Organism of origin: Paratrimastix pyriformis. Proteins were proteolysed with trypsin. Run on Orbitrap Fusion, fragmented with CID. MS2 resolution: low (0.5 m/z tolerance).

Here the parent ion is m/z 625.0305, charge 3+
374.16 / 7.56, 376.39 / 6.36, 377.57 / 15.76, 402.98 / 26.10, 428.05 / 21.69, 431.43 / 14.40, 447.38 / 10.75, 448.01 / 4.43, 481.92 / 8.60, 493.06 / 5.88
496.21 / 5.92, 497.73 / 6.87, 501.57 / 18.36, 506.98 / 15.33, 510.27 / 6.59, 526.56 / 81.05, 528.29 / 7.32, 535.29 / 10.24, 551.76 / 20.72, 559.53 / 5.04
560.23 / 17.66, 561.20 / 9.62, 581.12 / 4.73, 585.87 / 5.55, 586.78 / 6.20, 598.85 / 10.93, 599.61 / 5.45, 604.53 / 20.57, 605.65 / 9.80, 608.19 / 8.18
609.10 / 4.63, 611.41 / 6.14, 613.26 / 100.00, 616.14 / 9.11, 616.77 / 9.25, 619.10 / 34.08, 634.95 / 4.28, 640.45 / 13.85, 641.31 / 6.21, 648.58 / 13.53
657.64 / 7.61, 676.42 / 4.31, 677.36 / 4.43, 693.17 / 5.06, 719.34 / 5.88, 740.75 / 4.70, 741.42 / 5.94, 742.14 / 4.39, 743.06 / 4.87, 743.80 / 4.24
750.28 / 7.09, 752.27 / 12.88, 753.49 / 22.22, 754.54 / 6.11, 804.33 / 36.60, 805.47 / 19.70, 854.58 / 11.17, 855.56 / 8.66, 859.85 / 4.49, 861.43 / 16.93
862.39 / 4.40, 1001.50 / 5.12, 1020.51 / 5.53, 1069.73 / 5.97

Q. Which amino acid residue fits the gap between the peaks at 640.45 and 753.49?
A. That is a gap of 113.04, so it matches leucine or isoleucine (L/I) (residue mass 113.08).

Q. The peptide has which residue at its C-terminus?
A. Arginine (R)

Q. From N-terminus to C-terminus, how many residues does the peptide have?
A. 16 residues in total.

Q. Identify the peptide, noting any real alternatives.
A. (+229.16)-VVVLLTGTGPFGEAQR
Confidence: 99%

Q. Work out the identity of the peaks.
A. {"526.56": "b9-H2O 2+", "804.33": "y7", "619.10": "precursor-H2O 3+", "753.49": "b5", "551.76": "y11-H2O 2+", "805.47": "y7 isotope", "560.23": "y5", "861.43": "y8", "506.98": "b8 2+", "431.43": "y8 2+", "640.45": "b4", "648.58": "b11-H2O 2+", "854.58": "b6", "535.29": "b9 2+", "481.92": "y9 2+", "374.16": "y3", "641.31": "b4 isotope", "754.54": "b5 isotope", "1069.73": "b9", "741.42": "b13-H2O 2+", "862.39": "y8 isotope"}

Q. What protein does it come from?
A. Tubulin-tyrosine ligase (PAPYR_4157, A0ABQ8UKM7), residues 504 to 519.

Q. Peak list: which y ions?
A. y3, y5, y7, y8 and y9.